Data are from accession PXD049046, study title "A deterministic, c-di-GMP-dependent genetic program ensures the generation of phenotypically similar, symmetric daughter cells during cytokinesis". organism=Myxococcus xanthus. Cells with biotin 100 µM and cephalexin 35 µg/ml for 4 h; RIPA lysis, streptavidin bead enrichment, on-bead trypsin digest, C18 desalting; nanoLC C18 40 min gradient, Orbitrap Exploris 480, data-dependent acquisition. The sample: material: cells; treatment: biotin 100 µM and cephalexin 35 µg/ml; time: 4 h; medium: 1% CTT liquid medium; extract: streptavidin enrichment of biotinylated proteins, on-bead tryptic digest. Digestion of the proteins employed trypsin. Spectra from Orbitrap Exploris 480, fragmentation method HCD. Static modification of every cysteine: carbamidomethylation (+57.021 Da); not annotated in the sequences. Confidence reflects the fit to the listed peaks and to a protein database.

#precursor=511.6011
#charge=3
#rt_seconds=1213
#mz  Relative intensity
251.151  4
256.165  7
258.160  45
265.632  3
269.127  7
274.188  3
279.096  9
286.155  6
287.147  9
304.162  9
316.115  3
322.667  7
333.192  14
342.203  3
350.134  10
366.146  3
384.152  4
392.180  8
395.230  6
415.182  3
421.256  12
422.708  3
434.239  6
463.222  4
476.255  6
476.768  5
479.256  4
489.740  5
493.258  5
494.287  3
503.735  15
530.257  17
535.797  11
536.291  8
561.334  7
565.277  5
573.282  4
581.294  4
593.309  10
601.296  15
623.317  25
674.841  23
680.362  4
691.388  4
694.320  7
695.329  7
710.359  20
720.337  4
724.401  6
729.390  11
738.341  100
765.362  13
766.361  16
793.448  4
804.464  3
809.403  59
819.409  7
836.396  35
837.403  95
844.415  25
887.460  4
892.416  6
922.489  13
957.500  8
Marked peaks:
y2 304.162
y4 530.257
y4++ 265.632
y5 601.296
y6 729.390
y7 844.415
y7++ 422.708
y8 957.500
y8++ 479.256
y9++ 535.797
y10++ 593.309
y11++ 674.841
y12++ 710.359
b4 463.222
internal DLI 342.203
internal AYD 350.134
internal YDL 392.180
Best hit: LAYDLIDKAPEER
Match probability: 99%
PTMs: none
Elemental formula: C68H109N17O23
Share of listed intensity explained: 23%
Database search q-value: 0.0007
Observed mass: 1531.781 Da
Stretches of unproven order: P10-E11, E12-R13